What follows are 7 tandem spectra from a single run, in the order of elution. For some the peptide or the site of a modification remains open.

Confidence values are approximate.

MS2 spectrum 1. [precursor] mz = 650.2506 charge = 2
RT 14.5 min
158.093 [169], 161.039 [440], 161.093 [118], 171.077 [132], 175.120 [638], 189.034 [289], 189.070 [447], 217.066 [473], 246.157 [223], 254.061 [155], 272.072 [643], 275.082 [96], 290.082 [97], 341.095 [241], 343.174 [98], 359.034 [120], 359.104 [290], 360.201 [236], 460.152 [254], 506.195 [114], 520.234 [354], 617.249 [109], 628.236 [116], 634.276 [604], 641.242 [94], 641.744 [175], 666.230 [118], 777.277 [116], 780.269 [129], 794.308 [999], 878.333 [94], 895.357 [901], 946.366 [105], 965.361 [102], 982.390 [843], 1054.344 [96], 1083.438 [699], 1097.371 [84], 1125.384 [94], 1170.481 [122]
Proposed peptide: M[+15.9949]S[-18.0106]TSTC[+57.0215]NC[+57.0215]NAR, probability 90%
Modified residues: oxidation on M1, dehydration on S2, carbamidomethylation on C6 and carbamidomethylation on C8
Measured neutral mass: 1298.487 Da
Peak annotations: y6 at 794.308; y7 at 895.357; y8 at 982.390; y9 at 1083.438; y1 at 175.120; y5 at 634.276; b2 at 217.066; a2 at 189.070; y4 at 520.234; y3 at 360.201; y2 at 246.157; precursor-NH3^2 at 641.744; y1-NH3 at 158.093; internal S[-18.0106]T at 171.077; b7 at 780.269; b6 at 666.230; y6-NH3 at 777.277; b5 at 506.195; y5-NH3 at 617.249; y8-NH3 at 965.361; y3-NH3 at 343.174; b9 at 1054.344; internal C[+57.0215]N at 275.082; y7-NH3 at 878.333; b10 at 1125.384; precursor-H2O^2 at 641.242

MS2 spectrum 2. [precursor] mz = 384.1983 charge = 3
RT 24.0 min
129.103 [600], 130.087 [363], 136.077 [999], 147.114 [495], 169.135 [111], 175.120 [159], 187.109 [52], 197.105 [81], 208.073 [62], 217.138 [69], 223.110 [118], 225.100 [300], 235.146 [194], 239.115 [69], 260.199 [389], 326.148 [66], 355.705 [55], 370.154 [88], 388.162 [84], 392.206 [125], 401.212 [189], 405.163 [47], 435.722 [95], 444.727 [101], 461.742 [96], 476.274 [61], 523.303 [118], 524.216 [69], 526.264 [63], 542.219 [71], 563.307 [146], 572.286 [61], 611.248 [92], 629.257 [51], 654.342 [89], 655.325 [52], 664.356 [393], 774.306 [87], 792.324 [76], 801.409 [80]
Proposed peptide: VYSHTSSELK, probability 75%
Measured neutral mass: 1149.573 Da
Peak annotations: imm(Y) at 136.077; y1-H2O at 129.103; y1 at 147.114; y6 at 664.356; y2 at 260.199; y1-NH3 at 130.087; internal SH at 225.100; a2 at 235.146; y7^2 at 401.212; y5 at 563.307; y7-H2O^2 at 392.206; y8^2 at 444.727; y8-H2O^2 at 435.722; internal YSH-H2O at 370.154; internal YSH at 388.162; internal SH-CO at 197.105; y7 at 801.409; internal HT at 239.115; internal SHT at 326.148; y9^2 at 526.264; y4 at 476.274; internal TSSE at 405.163

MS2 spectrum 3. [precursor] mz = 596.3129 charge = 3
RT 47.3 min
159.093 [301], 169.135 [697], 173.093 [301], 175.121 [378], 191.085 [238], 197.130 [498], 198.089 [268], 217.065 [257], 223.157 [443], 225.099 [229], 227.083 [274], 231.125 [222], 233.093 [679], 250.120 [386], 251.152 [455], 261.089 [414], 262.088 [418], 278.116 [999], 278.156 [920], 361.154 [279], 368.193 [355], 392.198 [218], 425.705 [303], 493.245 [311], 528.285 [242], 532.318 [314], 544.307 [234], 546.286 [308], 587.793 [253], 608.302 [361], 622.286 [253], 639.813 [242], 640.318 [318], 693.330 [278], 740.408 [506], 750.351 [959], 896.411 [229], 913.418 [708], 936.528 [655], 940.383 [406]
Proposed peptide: M[+15.9949]NVKHHSPVYSVIMK as its M+1 isotope, probability 50%
Measured neutral mass: 1785.917 Da (M+1 peak)
Peak annotations: y2 at 278.156; y8 at 936.528; y6 at 740.408; b2 at 262.088; b5-H2O at 608.302; b11-H2O^2 M+1 at 640.318; b7^2 at 425.705; b3 at 361.154; b2-CH4SO at 198.089; b11-H2O^2 at 639.813

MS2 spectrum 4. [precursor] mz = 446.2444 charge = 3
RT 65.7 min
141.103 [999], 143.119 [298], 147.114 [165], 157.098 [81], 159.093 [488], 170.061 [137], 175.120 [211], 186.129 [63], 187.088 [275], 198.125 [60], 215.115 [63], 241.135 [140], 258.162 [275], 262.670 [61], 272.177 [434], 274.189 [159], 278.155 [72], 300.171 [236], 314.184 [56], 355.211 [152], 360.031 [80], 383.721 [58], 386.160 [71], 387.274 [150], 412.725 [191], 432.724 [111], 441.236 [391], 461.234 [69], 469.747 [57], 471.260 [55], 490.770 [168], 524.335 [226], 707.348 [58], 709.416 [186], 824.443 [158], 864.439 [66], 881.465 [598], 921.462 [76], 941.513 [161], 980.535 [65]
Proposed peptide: unassigned
Measured neutral mass: 1335.711 Da

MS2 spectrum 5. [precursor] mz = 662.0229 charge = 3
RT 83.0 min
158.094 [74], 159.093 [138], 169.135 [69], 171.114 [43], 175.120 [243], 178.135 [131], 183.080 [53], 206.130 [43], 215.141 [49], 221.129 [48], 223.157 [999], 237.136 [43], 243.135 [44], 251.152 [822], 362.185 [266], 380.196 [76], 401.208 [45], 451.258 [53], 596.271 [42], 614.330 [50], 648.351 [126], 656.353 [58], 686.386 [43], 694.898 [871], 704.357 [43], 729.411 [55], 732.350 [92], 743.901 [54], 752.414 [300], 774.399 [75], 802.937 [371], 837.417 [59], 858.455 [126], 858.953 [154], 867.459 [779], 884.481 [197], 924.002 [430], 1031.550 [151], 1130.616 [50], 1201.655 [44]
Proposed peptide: HLETN[+0.9840]GLAVFPRPVYNR, probability 99%
Modified residues: deamidation on N5
Protein's organism: Bombyx mori
Measured neutral mass: 1983.047 Da
Peak annotations: a2 at 223.157; y12^2 at 694.898; b2 at 251.152; y15^2 at 867.459; y16^2 at 924.002; y14^2 at 802.937; y13^2 at 752.414; b3-H2O at 362.185; y1 at 175.120; y7-NH3 at 884.481; y15-NH3^2 at 858.953; y8-NH3 at 1031.550; y5 at 648.351; y15-H2O^2 at 858.455; b3 at 380.196; y1-NH3 at 158.094; b8 at 837.417; precursor-NH3^3 at 656.353; y13-NH3^2 at 743.901; y7^2 at 451.258; y9-NH3 at 1130.616; internal LE-CO at 215.141; y10-NH3 at 1201.655; internal LE at 243.135; y12-NH3^2 at 686.386; internal GL at 171.114; b5 at 596.271

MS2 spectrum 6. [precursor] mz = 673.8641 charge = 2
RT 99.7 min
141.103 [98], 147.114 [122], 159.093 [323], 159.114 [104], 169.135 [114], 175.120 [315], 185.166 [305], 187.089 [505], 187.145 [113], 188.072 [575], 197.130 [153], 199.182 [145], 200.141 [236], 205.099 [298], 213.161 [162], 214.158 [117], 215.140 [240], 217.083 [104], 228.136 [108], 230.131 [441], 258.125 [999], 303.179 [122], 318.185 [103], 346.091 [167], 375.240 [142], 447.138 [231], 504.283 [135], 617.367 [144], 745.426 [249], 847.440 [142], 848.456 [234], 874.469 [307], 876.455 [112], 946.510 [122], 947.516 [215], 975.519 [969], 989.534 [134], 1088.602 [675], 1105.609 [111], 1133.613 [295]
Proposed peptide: AWITEQIESLR as its M+1 isotope, probability 99%
Modified residues: none
Measured neutral mass: 1345.714 Da (M+1 peak)
Peak annotations: b2 at 258.125; y8 at 975.519; y9 at 1088.602; a2 at 230.131; imm(W) at 159.093; y1 at 175.120; y7 at 874.469; y6 at 745.426; internal IT at 215.140; internal IT-H2O at 197.130; y5 at 617.367; y3 at 375.240; y4 at 504.283; internal IT-CO at 187.145; internal ES at 217.083

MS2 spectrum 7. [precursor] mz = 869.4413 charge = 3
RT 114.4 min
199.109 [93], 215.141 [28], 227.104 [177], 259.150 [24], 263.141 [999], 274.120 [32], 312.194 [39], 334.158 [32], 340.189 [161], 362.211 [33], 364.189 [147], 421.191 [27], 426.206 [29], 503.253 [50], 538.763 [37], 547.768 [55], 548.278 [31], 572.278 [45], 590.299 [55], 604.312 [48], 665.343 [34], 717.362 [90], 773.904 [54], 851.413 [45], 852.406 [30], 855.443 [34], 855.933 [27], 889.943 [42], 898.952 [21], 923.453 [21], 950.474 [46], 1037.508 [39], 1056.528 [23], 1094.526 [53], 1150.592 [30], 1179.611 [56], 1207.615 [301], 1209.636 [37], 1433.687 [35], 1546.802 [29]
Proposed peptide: K[+57.0215]AVGHDGEVSGLPEIYSWFITPF, probability 35%; else KAVGH[+57.0215]DGEVSGLPEIYSWFITPF, probability 20%; else [+57.0215]-KAVGHDGEVSGLPEIYSWFITPF, probability 15%
Too few site-determining ions to place the modification firmly.
Measured neutral mass: 2605.302 Da
Peak annotations (top candidate): y2 at 263.141; b12 at 1207.615; internal PE at 227.104; internal LPE at 340.189; y3 at 364.189; internal TP at 199.109; b14^2 at 717.362; b11^2 at 547.768; b15^2 at 773.904; b11 at 1094.526; internal PEIY at 503.253; b12^2 at 604.312; b9 at 950.474; b8 at 851.413; b17-H2O^2 at 889.943; internal ITP at 312.194; b10 at 1037.508; b11-H2O^2 at 538.763; b6 at 665.343; b16^2 at 855.443; internal FIT at 362.211; internal WF at 334.158; internal SW at 274.120; b15 at 1546.802; b8^2 at 426.206; internal IT at 215.141; internal SWF at 421.191; b19-H2O^2 at 1056.528; b17^2 at 898.952

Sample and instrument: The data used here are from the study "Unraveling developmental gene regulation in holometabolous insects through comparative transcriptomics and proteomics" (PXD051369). Organism of origin: Bombyx mori. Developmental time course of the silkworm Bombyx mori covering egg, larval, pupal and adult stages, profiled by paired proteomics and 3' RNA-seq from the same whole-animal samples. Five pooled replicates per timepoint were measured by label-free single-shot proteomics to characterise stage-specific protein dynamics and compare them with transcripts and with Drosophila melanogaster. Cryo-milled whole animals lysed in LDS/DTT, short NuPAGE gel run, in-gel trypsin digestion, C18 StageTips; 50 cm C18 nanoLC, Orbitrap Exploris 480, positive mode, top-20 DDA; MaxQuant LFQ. Conditions of this sample: material: whole animal; time: egg, freshly laid (white); stage: egg. Digestion of the proteins employed trypsin. The spectra come from Orbitrap Exploris 480, and fragmentation was by HCD.